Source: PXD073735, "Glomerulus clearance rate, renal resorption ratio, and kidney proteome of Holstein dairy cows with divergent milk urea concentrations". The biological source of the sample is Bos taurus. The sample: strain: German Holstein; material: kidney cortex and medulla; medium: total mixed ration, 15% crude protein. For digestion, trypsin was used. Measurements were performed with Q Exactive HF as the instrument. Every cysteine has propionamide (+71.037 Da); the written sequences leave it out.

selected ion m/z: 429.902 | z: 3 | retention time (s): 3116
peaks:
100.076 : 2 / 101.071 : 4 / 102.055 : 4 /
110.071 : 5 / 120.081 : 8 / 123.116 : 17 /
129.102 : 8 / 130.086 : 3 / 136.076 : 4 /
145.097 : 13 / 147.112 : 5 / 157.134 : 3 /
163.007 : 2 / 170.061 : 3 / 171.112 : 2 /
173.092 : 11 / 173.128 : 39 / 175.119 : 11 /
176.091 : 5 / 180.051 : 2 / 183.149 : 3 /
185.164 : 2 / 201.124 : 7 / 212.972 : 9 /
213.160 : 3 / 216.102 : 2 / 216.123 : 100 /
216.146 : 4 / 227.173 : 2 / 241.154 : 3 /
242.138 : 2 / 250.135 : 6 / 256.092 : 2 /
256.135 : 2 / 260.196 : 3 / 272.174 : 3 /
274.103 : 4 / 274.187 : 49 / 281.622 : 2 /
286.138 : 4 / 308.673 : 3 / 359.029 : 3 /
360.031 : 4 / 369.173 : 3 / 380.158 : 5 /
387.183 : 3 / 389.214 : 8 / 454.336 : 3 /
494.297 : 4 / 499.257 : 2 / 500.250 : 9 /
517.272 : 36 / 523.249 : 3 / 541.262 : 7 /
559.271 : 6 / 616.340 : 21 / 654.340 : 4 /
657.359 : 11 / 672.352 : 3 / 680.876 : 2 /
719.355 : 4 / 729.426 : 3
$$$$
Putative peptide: TAIGDTLVQDVR 99%
Modified residues: none; Intensity explained: 40%; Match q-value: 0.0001; From protein: Phenazine biosynthesis-like domain-containing protein (PBLD, Q2HJF4); Residues: 142-153; Taxon: Bos taurus
Fragment ions: 175.119 -> y1, 274.187 -> y2, 389.214 -> y3, 517.272 -> y4, 616.340 -> y5, 308.673 -> y5(2+), 729.426 -> y6, 173.092 -> b2, 559.271 -> b6, 672.352 -> b7, 499.257 -> y4-18, 500.250 -> y4-17, 250.135 -> y4-18(2+), 541.262 -> b6-18, 654.340 -> b7-18, 145.097 -> a2, 256.092 -> int(GDT-18), 274.103 -> int(GDT), 286.138 -> int(IGD), 101.071 -> immonium Q